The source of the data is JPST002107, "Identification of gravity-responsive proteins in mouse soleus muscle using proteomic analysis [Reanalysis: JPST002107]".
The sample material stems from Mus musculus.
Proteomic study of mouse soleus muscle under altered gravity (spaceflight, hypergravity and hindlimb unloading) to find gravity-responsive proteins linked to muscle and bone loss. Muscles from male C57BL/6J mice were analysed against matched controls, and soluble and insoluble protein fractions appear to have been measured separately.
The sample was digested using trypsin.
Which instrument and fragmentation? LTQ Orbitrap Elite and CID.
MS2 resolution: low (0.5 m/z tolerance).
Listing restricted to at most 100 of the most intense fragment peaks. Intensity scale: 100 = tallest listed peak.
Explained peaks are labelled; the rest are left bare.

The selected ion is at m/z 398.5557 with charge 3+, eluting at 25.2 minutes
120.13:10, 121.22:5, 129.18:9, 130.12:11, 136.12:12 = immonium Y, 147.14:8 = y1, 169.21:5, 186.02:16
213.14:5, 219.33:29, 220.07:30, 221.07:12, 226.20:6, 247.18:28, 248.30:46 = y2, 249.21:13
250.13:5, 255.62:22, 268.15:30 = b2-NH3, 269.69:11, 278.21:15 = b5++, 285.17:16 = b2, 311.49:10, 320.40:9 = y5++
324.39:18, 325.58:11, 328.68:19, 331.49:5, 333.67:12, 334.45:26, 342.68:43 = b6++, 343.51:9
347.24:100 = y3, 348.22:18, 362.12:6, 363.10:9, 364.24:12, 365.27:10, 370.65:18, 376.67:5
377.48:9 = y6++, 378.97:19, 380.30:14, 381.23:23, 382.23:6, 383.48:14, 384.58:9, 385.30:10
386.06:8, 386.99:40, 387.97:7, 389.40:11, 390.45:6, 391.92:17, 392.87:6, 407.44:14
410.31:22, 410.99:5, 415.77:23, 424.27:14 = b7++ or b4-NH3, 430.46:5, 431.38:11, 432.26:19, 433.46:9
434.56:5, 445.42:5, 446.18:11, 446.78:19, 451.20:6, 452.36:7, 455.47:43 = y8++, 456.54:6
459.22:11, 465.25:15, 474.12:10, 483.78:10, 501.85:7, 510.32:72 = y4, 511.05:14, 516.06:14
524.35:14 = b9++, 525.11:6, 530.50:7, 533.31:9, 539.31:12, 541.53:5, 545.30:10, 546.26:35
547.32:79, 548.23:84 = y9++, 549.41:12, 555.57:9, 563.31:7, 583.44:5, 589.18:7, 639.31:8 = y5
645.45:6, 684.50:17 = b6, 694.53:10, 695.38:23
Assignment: VK(+57.02)VGNEYVTK (likely) / (+57.02)-VKVGNEYVTK (unlikely)
Localization is not certain.